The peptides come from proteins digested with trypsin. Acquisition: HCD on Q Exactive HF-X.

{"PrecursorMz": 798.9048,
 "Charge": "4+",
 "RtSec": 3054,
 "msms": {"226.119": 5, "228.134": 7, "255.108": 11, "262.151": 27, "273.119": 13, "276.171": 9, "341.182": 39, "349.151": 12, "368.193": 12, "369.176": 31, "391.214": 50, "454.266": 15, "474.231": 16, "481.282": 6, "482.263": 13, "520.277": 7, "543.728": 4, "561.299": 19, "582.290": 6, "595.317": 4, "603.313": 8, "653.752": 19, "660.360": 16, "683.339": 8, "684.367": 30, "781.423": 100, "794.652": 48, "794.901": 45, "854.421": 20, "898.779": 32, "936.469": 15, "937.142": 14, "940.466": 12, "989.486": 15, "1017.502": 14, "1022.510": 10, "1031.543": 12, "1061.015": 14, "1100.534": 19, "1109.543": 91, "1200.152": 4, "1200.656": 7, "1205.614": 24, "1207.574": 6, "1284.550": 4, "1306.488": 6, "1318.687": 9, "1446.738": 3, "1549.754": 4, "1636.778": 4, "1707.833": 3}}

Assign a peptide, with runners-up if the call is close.
QGSLINSFKPSGPTAASCQLSSGDKAVGQGTAK (prob. 0.99)

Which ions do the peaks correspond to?
m/z 228.134: int IN
m/z 255.108: b3-H2O
m/z 273.119: b3
m/z 276.171: int FK
m/z 341.182: int PTAA
m/z 349.151: int NSF
m/z 368.193: b4-H2O
m/z 369.176: b4-NH3
m/z 481.282: b5-H2O
m/z 482.263: b5-NH3
m/z 561.299: y6
m/z 595.317: b6-H2O
m/z 603.313: y13++
m/z 660.360: y7
m/z 683.339: b7-NH3
m/z 794.652: parent-NH3++++
m/z 794.901: parent-NH3++++ iso1
m/z 854.421: y18++
m/z 898.779: y28+++
m/z 936.469: y29+++
m/z 940.466: y20++
m/z 1017.502: y22++
m/z 1031.543: y11
m/z 1061.015: y23++
m/z 1100.534: y24-H2O++
m/z 1109.543: y24++
m/z 1205.614: y13
m/z 1318.687: y14
m/z 1446.738: y15
m/z 1549.754: y16
m/z 1636.778: y17
m/z 1707.833: y18

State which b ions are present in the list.
b3.

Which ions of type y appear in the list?
y6, y7, y11, y13, y14, y15, y16, y17, y18, y20, y22, y23, y24, y28 and y29.

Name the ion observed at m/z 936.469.
m/z 936.469 is y29+++: the last 29 residues (INSFKPSGPTAASCQLSSGDKAVGQGTAK), charge 3+.